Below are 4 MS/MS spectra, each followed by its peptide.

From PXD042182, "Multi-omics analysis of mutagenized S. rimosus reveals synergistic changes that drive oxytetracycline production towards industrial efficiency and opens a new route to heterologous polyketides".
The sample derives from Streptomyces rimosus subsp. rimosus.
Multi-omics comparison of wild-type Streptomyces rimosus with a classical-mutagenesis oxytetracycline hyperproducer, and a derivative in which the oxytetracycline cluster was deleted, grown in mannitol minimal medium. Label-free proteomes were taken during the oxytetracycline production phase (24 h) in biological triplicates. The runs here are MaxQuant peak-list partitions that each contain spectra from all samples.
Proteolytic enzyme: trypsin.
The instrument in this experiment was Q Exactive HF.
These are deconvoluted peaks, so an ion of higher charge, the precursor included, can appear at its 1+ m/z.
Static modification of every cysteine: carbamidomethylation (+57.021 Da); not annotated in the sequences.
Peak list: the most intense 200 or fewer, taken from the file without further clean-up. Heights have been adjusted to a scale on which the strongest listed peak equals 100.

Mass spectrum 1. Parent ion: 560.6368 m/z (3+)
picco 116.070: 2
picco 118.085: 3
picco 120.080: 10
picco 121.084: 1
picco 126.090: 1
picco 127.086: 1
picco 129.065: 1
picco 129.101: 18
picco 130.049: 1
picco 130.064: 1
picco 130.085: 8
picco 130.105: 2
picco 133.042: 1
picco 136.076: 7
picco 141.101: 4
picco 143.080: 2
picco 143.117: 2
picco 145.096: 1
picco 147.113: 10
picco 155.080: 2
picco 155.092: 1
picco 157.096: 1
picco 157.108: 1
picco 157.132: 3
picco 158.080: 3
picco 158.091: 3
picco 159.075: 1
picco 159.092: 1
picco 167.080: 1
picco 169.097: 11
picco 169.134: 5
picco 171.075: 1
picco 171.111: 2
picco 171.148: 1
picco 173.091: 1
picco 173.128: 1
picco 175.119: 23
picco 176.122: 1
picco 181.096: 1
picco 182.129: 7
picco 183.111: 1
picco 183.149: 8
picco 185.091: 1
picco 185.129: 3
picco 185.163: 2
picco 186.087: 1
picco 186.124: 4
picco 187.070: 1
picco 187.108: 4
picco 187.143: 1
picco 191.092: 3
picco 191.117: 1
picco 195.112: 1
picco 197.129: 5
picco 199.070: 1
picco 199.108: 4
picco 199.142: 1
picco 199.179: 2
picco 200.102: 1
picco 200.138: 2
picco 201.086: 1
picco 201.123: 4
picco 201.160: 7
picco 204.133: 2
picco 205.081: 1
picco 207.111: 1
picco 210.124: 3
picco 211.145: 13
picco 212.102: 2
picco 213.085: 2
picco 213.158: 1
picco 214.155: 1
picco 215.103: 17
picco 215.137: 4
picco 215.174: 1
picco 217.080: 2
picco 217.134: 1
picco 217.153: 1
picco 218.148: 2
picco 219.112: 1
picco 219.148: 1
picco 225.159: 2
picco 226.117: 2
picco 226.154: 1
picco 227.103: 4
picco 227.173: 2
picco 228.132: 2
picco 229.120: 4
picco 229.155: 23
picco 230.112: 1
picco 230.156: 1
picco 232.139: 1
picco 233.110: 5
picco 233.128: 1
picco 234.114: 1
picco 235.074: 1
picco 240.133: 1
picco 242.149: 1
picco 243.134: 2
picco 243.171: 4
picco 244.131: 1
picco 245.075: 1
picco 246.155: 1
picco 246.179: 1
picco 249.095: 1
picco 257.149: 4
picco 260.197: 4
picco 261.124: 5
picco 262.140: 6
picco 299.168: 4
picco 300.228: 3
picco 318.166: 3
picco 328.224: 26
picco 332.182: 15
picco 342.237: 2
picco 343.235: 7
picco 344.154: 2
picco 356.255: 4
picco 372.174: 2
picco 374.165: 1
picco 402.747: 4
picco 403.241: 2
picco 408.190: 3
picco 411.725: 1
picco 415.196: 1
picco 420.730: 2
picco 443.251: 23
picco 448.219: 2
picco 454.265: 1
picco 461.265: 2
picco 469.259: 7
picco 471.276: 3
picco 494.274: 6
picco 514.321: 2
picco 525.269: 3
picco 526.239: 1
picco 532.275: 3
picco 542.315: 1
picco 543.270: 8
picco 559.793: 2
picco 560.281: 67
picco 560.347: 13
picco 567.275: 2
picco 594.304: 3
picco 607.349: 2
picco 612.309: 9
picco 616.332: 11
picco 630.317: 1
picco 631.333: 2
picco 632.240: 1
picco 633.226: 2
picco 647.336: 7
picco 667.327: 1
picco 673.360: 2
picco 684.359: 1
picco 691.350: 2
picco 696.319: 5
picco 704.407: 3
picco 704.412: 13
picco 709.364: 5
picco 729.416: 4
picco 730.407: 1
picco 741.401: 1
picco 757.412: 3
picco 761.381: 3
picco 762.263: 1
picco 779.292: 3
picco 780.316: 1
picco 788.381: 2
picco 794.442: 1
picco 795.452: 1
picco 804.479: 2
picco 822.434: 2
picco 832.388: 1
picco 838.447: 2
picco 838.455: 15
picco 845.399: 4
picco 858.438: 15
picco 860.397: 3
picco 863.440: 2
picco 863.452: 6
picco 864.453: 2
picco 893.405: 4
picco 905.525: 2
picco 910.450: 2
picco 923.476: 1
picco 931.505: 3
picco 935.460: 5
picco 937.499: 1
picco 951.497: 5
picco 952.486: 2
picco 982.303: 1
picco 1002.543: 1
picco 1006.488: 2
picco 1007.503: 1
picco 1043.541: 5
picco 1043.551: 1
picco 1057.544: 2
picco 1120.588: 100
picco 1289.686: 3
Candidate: GRPVDSPLELGSEPVK
Confidence: 0.90
Error: -0.3 ppm; Organism: Streptomyces rimosus; Precursor neutral mass: 1678.889 Da
Identified fragments: 129.101 -> y1-H2O, 130.085 -> y1-NH3, 147.113 -> y1, 228.132 -> y4-NH3 2+, 229.155 -> y2-NH3, 230.156 -> y2-NH3 iso1, 246.179 -> y2, 343.235 -> y3, 411.725 -> b8 2+, 420.730 -> y8-H2O 2+, 454.265 -> y4-H2O, 594.304 -> b6-H2O, 612.309 -> b6, 616.332 -> y6, 691.350 -> b7-H2O, 709.364 -> b7, 729.416 -> y7, 951.497 -> b9

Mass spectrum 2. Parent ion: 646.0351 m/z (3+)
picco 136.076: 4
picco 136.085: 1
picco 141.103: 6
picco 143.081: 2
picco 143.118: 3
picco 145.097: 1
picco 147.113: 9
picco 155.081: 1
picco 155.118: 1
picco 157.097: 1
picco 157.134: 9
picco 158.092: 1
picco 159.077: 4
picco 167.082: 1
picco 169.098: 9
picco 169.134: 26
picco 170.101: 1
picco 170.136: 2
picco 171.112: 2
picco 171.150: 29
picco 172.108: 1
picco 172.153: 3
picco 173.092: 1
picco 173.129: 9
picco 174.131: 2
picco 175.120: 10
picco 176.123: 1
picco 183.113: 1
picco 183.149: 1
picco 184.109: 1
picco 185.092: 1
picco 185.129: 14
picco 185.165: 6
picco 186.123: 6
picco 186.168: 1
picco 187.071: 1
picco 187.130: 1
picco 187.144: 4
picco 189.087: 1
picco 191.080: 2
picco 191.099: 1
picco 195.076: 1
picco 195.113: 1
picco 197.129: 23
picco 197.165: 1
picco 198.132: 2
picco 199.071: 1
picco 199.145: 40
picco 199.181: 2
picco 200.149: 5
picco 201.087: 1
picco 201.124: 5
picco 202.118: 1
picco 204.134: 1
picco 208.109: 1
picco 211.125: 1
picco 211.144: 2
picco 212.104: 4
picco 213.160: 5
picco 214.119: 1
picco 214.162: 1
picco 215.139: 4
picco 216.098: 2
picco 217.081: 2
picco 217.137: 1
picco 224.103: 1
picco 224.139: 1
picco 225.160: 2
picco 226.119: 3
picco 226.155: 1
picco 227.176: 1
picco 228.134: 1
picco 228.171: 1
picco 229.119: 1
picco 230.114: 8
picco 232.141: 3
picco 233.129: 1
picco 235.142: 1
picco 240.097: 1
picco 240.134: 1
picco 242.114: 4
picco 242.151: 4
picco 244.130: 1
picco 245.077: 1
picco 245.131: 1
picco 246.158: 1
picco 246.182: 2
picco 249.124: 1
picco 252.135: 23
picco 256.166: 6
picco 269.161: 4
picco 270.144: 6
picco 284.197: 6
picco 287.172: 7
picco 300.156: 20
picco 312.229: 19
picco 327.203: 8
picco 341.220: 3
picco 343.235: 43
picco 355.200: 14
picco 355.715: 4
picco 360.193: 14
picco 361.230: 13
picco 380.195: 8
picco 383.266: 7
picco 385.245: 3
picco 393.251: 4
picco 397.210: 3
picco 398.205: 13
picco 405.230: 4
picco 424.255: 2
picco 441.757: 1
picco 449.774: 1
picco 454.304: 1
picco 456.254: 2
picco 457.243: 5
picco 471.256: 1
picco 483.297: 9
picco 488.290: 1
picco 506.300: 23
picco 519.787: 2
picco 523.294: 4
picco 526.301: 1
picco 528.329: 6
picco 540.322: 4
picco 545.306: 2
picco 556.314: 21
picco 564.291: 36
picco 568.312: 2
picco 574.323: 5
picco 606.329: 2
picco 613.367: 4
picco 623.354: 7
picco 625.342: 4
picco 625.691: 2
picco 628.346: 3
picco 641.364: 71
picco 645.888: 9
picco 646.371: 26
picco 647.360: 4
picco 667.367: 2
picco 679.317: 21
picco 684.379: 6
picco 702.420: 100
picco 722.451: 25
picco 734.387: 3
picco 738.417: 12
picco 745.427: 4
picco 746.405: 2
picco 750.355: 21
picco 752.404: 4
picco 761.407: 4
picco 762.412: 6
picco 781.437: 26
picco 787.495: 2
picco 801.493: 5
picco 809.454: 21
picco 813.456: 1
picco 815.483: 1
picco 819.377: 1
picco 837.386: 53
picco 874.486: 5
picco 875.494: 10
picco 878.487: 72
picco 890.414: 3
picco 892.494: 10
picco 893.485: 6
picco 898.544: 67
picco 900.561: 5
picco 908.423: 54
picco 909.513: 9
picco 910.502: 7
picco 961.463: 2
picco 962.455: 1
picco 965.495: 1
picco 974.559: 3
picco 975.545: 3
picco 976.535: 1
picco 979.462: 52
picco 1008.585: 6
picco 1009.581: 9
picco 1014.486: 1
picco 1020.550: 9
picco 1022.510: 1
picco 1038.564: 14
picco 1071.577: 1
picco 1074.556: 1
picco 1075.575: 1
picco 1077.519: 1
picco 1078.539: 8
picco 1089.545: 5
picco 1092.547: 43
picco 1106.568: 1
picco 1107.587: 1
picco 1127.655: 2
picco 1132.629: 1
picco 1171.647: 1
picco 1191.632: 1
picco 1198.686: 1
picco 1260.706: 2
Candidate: TGKPSGLPATQPVPVYPVK
Confidence: 0.99
Error: +0.3 ppm; Organism: Streptomyces rimosus; Precursor neutral mass: 1935.083 Da
Identified fragments: 136.076 -> immonium Y, 147.113 -> y1, 159.077 -> b2, 224.103 -> internal PSG-H2O, 228.171 -> y2-H2O, 242.114 -> internal PSG, 246.182 -> y2, 269.161 -> b3-H2O, 270.144 -> b3-NH3, 287.172 -> b3, 343.235 -> y3, 355.200 -> internal PSGL, 360.193 -> internal PVY, 393.251 -> internal PVPV, 398.205 -> internal PATQ, 405.230 -> b9 2+, 449.774 -> y8 2+, 457.243 -> internal PVYP, 471.256 -> b5, 488.290 -> y4-H2O, 506.300 -> y4, 519.787 -> b11 2+, 556.314 -> internal PVPVY, 568.312 -> b12 2+, 613.367 -> a7, 623.354 -> b7-H2O, 641.364 -> b7, 702.420 -> y6, 738.417 -> b8, 801.493 -> y7, 809.454 -> b9, 892.494 -> b10-H2O, 898.544 -> y8, 909.513 -> y18-NH3 2+, 910.502 -> b10, 1009.581 -> y9-NH3, 1020.550 -> b11-H2O, 1038.564 -> b11, 1127.655 -> y10, 1198.686 -> y11

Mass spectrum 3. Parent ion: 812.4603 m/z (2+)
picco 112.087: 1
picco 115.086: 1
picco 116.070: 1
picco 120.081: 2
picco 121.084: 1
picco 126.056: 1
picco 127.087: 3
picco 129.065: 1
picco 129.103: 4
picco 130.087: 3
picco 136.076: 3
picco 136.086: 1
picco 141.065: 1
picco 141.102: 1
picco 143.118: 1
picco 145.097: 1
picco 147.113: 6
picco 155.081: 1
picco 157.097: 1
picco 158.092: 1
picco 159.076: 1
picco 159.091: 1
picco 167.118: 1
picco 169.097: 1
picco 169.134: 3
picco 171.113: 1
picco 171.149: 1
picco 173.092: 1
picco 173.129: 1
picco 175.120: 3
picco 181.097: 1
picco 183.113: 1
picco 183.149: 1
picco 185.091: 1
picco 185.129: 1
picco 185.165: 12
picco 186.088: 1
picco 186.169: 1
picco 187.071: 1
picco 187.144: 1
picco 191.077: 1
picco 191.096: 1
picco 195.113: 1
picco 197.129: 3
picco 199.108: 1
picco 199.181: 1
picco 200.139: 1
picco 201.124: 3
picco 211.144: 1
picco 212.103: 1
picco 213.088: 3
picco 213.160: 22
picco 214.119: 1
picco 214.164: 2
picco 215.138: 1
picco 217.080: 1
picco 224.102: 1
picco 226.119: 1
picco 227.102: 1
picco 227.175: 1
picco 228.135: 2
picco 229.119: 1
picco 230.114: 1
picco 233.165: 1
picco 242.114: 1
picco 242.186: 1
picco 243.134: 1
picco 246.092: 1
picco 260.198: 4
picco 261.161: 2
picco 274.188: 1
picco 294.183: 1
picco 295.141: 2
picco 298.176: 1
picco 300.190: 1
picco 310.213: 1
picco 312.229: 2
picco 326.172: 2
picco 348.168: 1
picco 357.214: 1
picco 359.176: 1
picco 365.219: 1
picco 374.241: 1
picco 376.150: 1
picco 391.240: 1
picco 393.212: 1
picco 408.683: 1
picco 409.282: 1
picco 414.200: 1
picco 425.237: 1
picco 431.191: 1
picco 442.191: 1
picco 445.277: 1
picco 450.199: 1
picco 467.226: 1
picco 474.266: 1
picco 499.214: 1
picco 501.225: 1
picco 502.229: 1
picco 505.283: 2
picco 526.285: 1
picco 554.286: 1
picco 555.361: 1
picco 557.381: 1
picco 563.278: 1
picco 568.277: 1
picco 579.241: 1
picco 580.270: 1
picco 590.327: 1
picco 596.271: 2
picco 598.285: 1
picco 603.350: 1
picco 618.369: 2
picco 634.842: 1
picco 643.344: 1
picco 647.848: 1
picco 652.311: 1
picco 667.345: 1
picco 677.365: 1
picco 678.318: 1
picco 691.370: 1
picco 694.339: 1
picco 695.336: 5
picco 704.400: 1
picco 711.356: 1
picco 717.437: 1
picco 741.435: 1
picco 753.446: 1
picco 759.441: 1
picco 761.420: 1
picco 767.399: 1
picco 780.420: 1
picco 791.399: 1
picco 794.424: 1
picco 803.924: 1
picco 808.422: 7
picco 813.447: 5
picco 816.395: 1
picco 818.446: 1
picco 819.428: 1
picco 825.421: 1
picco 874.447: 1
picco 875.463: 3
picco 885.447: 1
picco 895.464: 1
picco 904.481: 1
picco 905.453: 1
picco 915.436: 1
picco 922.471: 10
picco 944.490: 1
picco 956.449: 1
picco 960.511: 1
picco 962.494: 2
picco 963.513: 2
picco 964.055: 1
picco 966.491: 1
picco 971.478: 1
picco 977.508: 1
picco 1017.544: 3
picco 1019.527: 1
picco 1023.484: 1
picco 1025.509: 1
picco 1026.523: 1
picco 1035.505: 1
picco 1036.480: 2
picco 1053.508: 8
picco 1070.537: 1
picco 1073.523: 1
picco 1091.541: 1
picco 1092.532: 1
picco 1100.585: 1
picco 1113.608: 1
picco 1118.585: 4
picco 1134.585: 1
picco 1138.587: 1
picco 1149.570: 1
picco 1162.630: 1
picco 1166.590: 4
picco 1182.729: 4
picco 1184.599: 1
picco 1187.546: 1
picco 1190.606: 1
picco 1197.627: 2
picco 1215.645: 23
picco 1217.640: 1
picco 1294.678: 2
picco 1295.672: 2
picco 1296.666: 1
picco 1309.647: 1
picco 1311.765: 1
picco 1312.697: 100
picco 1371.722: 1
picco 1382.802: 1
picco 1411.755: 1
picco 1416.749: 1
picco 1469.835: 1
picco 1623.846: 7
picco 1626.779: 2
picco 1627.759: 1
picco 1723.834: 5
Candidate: VIVPPTGNEVINMLK
Confidence: 0.99
Error: -0.3 ppm; Organism: Streptomyces rimosus; Precursor neutral mass: 1622.906 Da
Identified fragments: 129.103 -> y1-H2O, 130.087 -> y1-NH3, 141.065 -> internal TG-H2O, 147.113 -> y1, 159.076 -> internal TG, 167.118 -> internal PP-CO, 169.134 -> internal VP-CO, 171.113 -> internal PT-CO, 181.097 -> internal PT-H2O, 185.165 -> a2, 186.169 -> a2 iso1, 195.113 -> internal PP, 197.129 -> internal VP, 199.108 -> internal PT, 200.139 -> internal IN-CO, 201.124 -> internal EV-CO, 213.160 -> b2, 214.164 -> b2 iso1, 228.135 -> internal IN, 229.119 -> internal EV, 242.186 -> y2-H2O, 246.092 -> internal NM, 260.198 -> y2, 294.183 -> internal VPP, 310.213 -> internal IVP, 312.229 -> b3, 359.176 -> internal INM, 391.240 -> y3, 409.282 -> b4, 467.226 -> internal PPTGN, 499.214 -> internal PTGNE, 505.283 -> y4, 596.271 -> internal PPTGNE, 598.285 -> internal PTGNEV, 618.369 -> y5, 647.848 -> y12-H2O 2+, 717.437 -> y6, 761.420 -> b8-NH3, 960.511 -> y8, 1017.544 -> y9, 1100.585 -> y10-H2O, 1118.585 -> y10, 1197.627 -> y11-H2O, 1215.645 -> y11, 1294.678 -> y12-H2O, 1295.672 -> y12-H2O iso1, 1296.666 -> y12-H2O iso2, 1312.697 -> y12, 1411.755 -> y13

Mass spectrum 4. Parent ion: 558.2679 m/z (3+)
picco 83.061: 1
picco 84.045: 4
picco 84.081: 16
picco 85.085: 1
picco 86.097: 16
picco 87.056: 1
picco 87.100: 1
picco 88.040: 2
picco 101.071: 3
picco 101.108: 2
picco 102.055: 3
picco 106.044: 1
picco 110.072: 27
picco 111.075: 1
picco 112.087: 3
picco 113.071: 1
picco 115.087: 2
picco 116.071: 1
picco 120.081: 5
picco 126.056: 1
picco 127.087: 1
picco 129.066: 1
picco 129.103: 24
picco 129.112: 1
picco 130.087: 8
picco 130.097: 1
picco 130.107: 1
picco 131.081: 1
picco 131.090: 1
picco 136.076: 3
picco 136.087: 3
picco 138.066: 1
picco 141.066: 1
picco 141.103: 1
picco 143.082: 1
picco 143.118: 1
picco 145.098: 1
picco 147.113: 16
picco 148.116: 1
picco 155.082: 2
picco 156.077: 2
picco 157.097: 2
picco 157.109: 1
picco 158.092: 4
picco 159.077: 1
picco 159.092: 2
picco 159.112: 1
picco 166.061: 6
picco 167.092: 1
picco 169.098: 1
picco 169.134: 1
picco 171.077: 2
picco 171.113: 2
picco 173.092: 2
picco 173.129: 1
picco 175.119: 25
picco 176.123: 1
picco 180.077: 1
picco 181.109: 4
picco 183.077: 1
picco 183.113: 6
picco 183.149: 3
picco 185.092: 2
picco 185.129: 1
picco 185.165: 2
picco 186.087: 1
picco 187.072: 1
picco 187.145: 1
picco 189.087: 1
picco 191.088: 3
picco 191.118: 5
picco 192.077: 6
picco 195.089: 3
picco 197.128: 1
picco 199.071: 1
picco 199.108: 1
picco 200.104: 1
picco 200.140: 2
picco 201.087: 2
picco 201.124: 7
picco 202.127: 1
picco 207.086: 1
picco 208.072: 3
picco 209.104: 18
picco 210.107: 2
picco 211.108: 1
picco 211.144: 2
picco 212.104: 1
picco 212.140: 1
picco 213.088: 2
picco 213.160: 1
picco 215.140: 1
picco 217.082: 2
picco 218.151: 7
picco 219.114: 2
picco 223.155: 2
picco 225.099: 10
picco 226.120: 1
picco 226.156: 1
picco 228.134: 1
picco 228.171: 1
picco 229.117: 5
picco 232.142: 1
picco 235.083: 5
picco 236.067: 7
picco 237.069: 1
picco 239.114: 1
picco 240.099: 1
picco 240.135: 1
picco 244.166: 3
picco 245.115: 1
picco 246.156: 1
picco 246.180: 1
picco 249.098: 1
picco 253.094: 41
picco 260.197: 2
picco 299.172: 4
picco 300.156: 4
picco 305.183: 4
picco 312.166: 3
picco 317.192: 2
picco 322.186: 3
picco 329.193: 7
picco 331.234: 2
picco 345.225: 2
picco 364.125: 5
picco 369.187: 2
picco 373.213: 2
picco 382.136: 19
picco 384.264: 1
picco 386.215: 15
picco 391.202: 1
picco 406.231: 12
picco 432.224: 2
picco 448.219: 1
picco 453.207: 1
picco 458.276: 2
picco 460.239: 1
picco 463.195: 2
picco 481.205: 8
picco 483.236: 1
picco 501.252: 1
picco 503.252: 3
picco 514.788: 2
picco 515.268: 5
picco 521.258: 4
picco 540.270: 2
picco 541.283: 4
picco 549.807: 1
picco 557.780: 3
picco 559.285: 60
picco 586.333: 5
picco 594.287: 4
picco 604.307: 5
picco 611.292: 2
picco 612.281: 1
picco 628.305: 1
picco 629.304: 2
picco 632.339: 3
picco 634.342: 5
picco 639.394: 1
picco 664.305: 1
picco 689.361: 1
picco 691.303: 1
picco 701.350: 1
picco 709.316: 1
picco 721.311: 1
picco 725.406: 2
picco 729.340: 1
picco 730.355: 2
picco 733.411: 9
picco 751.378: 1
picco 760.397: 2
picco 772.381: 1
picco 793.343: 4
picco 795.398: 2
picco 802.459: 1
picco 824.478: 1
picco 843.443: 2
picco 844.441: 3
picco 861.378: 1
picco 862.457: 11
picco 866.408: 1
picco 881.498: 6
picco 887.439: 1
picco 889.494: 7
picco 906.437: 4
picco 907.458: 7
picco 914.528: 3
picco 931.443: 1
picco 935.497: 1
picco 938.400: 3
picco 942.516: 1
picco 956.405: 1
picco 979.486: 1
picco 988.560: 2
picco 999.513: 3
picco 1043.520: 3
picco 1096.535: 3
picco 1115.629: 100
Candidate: ESQRQPDDLTADAAR
Confidence: 0.90
Error: +0.4 ppm; Organism: Streptomyces rimosus; Precursor neutral mass: 1671.782 Da
Identified fragments: 84.045 -> immonium E-H2O, 86.097 -> immonium L/I, 87.100 -> immonium L/I iso1, 88.040 -> immonium D, 101.071 -> immonium Q, 102.055 -> a1, 112.087 -> immonium R-NH3, 129.112 -> immonium R, 157.109 -> y1-H2O, 158.092 -> y1-NH3, 175.119 -> y1, 176.123 -> y1 iso1, 189.087 -> a2, 199.071 -> b2-H2O, 217.082 -> b2, 246.156 -> y2, 317.192 -> y3, 432.224 -> y4, 483.236 -> b4-H2O, 501.252 -> b4, 503.252 -> y5, 604.307 -> y6, 611.292 -> b5-H2O, 612.281 -> b5-NH3, 629.304 -> b5, 709.316 -> b6-NH3, 772.381 -> y14 2+, 938.400 -> b8-H2O, 956.405 -> b8